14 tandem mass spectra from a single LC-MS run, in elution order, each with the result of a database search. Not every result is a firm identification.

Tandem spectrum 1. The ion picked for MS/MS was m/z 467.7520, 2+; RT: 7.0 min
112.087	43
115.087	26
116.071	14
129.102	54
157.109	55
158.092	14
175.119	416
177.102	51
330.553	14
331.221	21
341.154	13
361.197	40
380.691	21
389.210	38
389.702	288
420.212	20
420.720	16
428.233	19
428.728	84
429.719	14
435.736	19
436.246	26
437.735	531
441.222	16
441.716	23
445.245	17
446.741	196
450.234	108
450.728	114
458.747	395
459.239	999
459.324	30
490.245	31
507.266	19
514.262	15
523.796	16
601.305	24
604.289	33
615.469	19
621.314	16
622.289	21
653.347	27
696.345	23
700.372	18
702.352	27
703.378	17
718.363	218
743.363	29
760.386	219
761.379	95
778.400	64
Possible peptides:
- GFRENRR, probability 25%
Neutral mass: 933.489 Da
Fragment annotation:
112.087	43	imm R-NH3
115.087	26	unknown
116.071	14	unknown
129.102	54	unknown
157.109	55	y1-H2O
158.092	14	y1-NH3
175.119	416	y1
177.102	51	a2
330.553	14	unknown
331.221	21	y2
341.154	13	unknown
361.197	40	b3
380.691	21	b6++
389.210	38	unknown
389.702	288	unknown
420.212	20	unknown
420.720	16	unknown
428.233	19	y3-NH3
428.728	84	unknown
429.719	14	unknown
435.736	19	unknown
436.246	26	unknown
437.735	531	unknown
441.222	16	unknown
441.716	23	unknown
445.245	17	unknown
446.741	196	unknown
450.234	108	unknown
450.728	114	unknown
458.747	395	precursor-H2O++
459.239	999	precursor-NH3++
459.324	30	unknown
490.245	31	b4
507.266	19	unknown
514.262	15	unknown
523.796	16	unknown
601.305	24	unknown
604.289	33	b5
615.469	19	unknown
621.314	16	unknown
622.289	21	unknown
653.347	27	unknown
696.345	23	unknown
700.372	18	unknown
702.352	27	unknown
703.378	17	unknown
718.363	218	unknown
743.363	29	b6-NH3
760.386	219	b6
761.379	95	unknown
778.400	64	unknown

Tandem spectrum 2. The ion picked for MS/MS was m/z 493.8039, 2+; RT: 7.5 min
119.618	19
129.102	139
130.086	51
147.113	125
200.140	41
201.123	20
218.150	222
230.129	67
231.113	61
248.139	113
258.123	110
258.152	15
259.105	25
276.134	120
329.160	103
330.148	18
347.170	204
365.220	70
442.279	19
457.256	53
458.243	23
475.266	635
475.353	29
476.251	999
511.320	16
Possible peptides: unknown
Neutral mass: 985.593 Da

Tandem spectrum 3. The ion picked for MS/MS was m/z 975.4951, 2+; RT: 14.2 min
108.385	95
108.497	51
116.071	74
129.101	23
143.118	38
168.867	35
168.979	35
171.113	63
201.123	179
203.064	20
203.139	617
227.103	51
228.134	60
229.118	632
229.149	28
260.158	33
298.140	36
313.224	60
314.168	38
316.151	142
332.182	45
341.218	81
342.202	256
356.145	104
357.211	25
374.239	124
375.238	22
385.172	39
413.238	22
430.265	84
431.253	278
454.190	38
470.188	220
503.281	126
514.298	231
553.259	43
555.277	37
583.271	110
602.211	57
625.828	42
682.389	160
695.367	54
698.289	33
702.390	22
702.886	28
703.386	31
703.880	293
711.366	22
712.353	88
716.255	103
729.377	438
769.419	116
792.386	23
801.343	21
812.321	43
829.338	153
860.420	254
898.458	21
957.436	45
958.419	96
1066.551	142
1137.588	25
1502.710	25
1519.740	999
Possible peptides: unidentified
Neutral mass: 1948.976 Da

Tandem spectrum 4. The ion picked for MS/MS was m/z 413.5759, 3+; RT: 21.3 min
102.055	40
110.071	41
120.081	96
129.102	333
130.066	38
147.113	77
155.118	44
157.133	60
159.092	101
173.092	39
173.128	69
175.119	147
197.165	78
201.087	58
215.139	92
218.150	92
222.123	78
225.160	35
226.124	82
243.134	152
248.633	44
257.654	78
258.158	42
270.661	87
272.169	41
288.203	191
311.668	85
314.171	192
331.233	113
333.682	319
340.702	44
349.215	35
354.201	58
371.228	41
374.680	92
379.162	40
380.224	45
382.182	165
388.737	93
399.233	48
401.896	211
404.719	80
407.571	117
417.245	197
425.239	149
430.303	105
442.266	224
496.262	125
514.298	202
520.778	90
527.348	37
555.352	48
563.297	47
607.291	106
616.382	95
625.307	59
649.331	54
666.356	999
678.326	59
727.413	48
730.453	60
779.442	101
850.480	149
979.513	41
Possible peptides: unknown
Neutral mass: 1237.706 Da

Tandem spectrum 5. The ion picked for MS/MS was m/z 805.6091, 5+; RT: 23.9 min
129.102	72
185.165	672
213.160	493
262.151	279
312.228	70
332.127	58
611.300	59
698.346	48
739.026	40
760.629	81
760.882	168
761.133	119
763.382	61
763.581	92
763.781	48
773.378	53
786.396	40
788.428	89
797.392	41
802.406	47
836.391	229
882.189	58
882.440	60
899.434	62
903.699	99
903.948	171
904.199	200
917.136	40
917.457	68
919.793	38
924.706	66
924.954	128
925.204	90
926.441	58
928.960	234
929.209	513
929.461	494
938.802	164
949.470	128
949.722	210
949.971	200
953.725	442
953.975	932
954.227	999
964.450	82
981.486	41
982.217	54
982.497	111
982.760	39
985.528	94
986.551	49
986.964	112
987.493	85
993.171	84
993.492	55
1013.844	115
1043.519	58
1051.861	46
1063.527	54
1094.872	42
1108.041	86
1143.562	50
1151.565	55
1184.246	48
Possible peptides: unidentified
Neutral mass: 4023.009 Da

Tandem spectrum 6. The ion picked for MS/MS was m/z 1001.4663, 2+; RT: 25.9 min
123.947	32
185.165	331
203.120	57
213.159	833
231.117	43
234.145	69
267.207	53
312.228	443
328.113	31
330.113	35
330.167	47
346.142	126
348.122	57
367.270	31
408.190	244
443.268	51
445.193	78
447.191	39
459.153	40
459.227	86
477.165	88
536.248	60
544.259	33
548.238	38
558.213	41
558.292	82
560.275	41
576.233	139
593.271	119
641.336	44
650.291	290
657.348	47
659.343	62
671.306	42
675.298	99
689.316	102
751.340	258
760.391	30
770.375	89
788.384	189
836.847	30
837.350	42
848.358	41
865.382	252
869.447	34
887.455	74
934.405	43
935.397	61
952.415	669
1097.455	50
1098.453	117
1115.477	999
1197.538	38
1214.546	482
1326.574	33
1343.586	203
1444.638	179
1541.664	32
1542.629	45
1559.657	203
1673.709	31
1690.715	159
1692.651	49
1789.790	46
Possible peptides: no confident match
Neutral mass: 2000.918 Da

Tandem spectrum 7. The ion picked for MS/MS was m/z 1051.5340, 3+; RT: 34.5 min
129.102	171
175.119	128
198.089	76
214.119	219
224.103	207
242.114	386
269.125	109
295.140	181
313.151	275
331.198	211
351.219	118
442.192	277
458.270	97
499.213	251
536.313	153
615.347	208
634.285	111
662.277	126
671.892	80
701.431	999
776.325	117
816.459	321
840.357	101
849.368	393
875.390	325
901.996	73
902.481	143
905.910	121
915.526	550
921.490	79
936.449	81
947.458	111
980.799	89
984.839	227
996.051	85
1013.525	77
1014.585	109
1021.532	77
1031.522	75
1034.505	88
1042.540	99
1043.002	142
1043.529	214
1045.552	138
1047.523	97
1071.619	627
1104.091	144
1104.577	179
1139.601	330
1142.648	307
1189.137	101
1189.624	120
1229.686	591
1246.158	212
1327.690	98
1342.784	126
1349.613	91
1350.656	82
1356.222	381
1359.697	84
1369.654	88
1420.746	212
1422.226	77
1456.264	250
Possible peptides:
- KAADGYNVATDK[+42.0106]YEDLLTAGVVDPTKVTR, probability 60%
- K[+42.0106]AADGYNVATDKYEDLLTAGVVDPTKVTR, probability 25%
Too few site-determining ions to place the modification firmly.
Protein's organism: Akkermansia muciniphila
Neutral mass: 3151.580 Da
Fragment annotation, assuming the first:
129.102	171	unknown
175.119	128	y1
198.089	76	unknown
214.119	219	unknown
224.103	207	unknown
242.114	386	unknown
269.125	109	unknown
295.140	181	b6-NH3++
313.151	275	unknown
331.198	211	unknown
351.219	118	y6++
442.192	277	unknown
458.270	97	y8++
499.213	251	unknown
536.313	153	y10++
615.347	208	unknown
634.285	111	unknown
662.277	126	unknown
671.892	80	unknown
701.431	999	y6
776.325	117	unknown
816.459	321	y7
840.357	101	unknown
849.368	393	unknown
875.390	325	unknown
901.996	73	unknown
902.481	143	unknown
905.910	121	unknown
915.526	550	y8
921.490	79	unknown
936.449	81	unknown
947.458	111	unknown
980.799	89	unknown
984.839	227	unknown
996.051	85	unknown
1013.525	77	unknown
1014.585	109	y9
1021.532	77	unknown
1031.522	75	unknown
1034.505	88	unknown
1042.540	99	unknown
1043.002	142	unknown
1043.529	214	unknown
1045.552	138	precursor-H2O+++
1047.523	97	unknown
1071.619	627	y10
1104.091	144	unknown
1104.577	179	unknown
1139.601	330	unknown
1142.648	307	y11
1189.137	101	unknown
1189.624	120	unknown
1229.686	591	unknown
1246.158	212	unknown
1327.690	98	unknown
1342.784	126	unknown
1349.613	91	unknown
1350.656	82	unknown
1356.222	381	unknown
1359.697	84	unknown
1369.654	88	unknown
1420.746	212	unknown
1422.226	77	unknown
1456.264	250	unknown

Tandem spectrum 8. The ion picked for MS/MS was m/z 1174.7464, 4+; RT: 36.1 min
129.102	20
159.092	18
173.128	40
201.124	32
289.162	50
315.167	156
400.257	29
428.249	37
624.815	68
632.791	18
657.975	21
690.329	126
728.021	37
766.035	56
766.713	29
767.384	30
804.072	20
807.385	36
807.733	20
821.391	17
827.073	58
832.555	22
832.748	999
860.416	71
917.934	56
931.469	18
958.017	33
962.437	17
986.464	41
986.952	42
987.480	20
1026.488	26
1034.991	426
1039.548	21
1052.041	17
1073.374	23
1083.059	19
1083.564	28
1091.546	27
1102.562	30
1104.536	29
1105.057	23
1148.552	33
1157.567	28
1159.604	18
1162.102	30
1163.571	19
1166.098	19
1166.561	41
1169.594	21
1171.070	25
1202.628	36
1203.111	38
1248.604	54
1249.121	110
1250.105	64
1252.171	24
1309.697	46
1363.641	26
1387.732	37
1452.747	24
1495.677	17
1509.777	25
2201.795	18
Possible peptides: not identified
Neutral mass: 4694.956 Da

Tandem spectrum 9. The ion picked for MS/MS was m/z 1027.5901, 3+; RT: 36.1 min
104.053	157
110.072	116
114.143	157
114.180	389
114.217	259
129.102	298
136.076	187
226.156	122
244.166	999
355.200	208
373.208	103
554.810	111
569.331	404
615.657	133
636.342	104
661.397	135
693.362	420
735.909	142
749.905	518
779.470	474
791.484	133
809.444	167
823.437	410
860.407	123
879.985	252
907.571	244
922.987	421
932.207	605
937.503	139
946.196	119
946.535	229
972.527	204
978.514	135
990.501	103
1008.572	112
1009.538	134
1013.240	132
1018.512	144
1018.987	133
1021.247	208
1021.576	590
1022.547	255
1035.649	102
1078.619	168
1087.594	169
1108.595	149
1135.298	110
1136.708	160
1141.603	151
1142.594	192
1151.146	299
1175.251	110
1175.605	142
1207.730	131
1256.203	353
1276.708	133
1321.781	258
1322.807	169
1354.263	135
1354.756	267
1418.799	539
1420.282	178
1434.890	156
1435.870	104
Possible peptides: no confident match
Neutral mass: 3079.748 Da
Some peaks fit a peptide that may have been co-isolated: LGDKRPAAEAVYNLFINATKKPLPVEPK, charge 3, m/z 1027.25; its peaks: y2 244.166, y3 373.208, y5 569.331, y7 779.470, b10 1009.538, y10 1136.708, y12 1321.781

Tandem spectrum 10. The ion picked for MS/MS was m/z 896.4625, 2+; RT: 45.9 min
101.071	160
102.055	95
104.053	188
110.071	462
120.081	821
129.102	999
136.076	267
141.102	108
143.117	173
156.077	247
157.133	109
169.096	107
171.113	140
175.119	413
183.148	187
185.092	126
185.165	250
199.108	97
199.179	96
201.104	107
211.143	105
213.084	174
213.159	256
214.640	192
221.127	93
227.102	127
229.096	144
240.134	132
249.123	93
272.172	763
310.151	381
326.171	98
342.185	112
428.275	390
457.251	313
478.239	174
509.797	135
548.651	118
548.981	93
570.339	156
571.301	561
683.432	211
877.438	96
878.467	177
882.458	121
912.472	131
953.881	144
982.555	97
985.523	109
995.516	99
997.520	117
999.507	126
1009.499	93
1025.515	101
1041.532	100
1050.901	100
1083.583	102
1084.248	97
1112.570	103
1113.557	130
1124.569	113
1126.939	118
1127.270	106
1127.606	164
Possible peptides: no peptide assigned
Neutral mass: 1790.910 Da

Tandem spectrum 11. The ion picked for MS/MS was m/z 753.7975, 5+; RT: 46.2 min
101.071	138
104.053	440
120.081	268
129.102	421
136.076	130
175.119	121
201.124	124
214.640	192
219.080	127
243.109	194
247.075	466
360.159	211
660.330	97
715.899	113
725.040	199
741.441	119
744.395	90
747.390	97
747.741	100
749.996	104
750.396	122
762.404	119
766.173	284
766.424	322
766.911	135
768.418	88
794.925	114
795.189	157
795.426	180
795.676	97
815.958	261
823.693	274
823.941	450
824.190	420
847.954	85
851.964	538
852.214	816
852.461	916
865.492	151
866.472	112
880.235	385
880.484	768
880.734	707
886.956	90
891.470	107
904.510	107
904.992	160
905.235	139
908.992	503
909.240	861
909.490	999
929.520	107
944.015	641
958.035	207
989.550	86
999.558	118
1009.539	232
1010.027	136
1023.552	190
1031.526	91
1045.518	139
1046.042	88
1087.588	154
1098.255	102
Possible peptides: not identified
Neutral mass: 3763.951 Da

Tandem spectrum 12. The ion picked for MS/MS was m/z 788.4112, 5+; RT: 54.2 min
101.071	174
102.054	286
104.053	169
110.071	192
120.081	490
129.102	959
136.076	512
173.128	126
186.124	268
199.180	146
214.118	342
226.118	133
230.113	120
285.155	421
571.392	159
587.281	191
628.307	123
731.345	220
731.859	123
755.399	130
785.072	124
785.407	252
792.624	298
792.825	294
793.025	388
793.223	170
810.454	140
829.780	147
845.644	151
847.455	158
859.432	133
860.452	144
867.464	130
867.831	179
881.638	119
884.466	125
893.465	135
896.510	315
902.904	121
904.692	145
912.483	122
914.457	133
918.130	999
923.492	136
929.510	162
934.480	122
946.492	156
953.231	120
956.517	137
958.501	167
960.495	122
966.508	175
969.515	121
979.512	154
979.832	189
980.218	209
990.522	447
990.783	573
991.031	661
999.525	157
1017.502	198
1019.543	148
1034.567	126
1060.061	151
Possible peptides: no confident match
Neutral mass: 3937.020 Da

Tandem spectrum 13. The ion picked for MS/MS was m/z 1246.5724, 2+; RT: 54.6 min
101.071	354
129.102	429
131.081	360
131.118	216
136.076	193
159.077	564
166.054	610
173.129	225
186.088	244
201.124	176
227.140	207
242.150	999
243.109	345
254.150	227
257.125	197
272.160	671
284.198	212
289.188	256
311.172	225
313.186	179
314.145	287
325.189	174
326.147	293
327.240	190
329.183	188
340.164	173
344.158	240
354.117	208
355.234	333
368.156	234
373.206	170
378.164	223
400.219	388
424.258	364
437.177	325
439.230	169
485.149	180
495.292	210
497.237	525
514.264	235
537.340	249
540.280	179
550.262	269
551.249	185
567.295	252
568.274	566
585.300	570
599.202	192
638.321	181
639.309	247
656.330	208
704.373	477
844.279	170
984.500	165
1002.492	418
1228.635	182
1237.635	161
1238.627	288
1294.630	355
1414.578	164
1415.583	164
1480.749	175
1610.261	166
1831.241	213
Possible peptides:
- LEHMLDYISGMTDSFALETYR, probability 60%
Neutral mass: 2491.130 Da
Fragment annotation:
101.071	354	unknown
129.102	429	unknown
131.081	360	unknown
131.118	216	unknown
136.076	193	imm Y
159.077	564	unknown
166.054	610	unknown
173.129	225	unknown
186.088	244	unknown
201.124	176	unknown
227.140	207	unknown
242.150	999	unknown
243.109	345	unknown
254.150	227	unknown
257.125	197	unknown
272.160	671	unknown
284.198	212	unknown
289.188	256	unknown
311.172	225	unknown
313.186	179	unknown
314.145	287	unknown
325.189	174	unknown
326.147	293	unknown
327.240	190	unknown
329.183	188	unknown
340.164	173	unknown
344.158	240	unknown
354.117	208	unknown
355.234	333	unknown
368.156	234	unknown
373.206	170	unknown
378.164	223	unknown
400.219	388	unknown
424.258	364	unknown
437.177	325	unknown
439.230	169	y3
485.149	180	unknown
495.292	210	unknown
497.237	525	unknown
514.264	235	unknown
537.340	249	unknown
540.280	179	unknown
550.262	269	y4-H2O
551.249	185	y4-NH3
567.295	252	unknown
568.274	566	y4
585.300	570	unknown
599.202	192	unknown
638.321	181	unknown
639.309	247	unknown
656.330	208	unknown
704.373	477	unknown
844.279	170	unknown
984.500	165	unknown
1002.492	418	unknown
1228.635	182	unknown
1237.635	161	unknown
1238.627	288	unknown
1294.630	355	unknown
1414.578	164	unknown
1415.583	164	unknown
1480.749	175	unknown
1610.261	166	unknown
1831.241	213	unknown

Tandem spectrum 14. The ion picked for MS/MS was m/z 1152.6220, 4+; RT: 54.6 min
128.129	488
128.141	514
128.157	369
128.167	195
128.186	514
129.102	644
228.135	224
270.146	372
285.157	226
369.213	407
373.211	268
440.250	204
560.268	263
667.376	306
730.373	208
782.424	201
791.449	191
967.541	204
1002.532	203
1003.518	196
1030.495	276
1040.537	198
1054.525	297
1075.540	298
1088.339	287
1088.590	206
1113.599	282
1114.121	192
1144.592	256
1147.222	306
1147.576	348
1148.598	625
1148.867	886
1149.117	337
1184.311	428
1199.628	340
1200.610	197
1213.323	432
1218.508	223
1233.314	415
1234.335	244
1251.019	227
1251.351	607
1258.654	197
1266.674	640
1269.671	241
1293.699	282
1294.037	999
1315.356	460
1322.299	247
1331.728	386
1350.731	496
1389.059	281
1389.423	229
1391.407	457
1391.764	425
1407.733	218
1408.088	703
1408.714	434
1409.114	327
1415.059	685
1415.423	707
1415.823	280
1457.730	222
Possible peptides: unidentified
Neutral mass: 4606.459 Da

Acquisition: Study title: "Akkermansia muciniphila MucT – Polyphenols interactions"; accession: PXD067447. Sampled organism(s): Akkermansia muciniphila ATCC BAA-835. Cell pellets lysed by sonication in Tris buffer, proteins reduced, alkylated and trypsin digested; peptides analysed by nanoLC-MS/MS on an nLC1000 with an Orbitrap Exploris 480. Recorded for this sample: strain: MucT (ATCC BAA-835); material: cells; medium: basal medium; treatment: vehicle control; time: 21 h. The protease here was trypsin. Fragmentation: HCD; instrument: Orbitrap Exploris 480.